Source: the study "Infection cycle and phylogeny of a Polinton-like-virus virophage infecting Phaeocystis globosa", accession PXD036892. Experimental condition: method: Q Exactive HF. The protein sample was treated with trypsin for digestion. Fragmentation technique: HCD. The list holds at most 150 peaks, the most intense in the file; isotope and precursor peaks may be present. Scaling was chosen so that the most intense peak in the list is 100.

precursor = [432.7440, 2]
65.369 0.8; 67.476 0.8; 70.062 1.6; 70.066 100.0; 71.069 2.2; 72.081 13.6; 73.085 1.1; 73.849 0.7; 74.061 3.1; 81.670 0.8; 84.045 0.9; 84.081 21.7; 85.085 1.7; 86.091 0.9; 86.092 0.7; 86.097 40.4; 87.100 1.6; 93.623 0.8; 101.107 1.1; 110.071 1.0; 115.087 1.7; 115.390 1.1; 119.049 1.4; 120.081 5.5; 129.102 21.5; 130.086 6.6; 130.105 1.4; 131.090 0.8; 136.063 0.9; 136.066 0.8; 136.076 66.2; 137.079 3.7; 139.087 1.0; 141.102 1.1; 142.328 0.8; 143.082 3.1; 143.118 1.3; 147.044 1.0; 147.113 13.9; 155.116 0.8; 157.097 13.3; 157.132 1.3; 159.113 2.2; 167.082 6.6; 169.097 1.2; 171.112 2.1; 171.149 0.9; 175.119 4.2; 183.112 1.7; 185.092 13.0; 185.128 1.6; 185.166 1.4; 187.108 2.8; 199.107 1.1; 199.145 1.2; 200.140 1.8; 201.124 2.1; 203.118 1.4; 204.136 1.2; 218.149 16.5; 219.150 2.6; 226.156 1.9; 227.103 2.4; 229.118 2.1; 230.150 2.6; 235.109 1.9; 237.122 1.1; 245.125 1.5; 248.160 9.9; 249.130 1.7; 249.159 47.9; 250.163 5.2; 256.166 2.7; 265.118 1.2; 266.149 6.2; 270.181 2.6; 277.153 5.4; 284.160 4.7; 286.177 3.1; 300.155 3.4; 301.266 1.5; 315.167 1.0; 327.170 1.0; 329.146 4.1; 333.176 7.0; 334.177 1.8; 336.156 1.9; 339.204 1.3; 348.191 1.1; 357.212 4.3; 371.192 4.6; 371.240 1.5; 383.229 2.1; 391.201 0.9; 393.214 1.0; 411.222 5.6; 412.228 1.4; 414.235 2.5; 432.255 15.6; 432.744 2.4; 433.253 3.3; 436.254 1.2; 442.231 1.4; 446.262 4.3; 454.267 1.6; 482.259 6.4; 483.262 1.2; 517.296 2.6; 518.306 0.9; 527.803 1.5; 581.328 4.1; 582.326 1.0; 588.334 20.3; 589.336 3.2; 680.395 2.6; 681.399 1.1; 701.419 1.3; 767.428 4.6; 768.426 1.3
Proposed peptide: PSVVAYTK
Confidence: 99%
Also possible: none in contention
Modified residues: none; Chemical formula: C40H65N9O12; Calculated mass: 863.4753 Da; Bond coverage: 7 of 7; Cleavage: one end was not made by the enzyme; Residues whose order the peaks leave open: none
Matched peaks: 147.113: y1; 248.160: y2; 411.222: y3; 482.259: y4; 581.328: y5; 680.395: y6; 767.428: y7; 185.092: b2; 284.160: b3; 383.229: b4; 454.267: b5; 129.102: y1-H2O; 130.086: y1-NH3; 230.150: y2-H2O; 393.214: y3-H2O; 167.082: b2-H2O; 266.149: b3-H2O; 436.254: b5-H2O; 157.097: a2; 256.166: a3; 432.744: parent 2+; 143.118: internal VA-CO; 159.113: internal SV-CO; 169.097: internal SV-H2O; 171.112: internal VA; 171.149: internal VV-CO; 187.108: internal SV; 199.145: internal VV; 235.109: internal AY; 237.122: internal YT-CO; 265.118: internal YT; 270.181: internal VVA; 286.177: internal SVV; 334.177: internal VAY; 336.156: internal AYT; 357.212: internal SVVA; 70.066: immonium P; 72.081: immonium V; 74.061: immonium T; 84.081: immonium K-NH3; 101.107: immonium K; 136.076: immonium Y; 71.069: immonium P isotope; 73.085: immonium V isotope; 85.085: immonium K-NH3 isotope; 130.105: y1-H2O isotope; 131.090: y1-NH3 isotope; 137.079: immonium Y isotope; 412.228: y3 isotope; 483.262: y4 isotope; 582.326: y5 isotope; 681.399: y6 isotope; 768.426: y7 isotope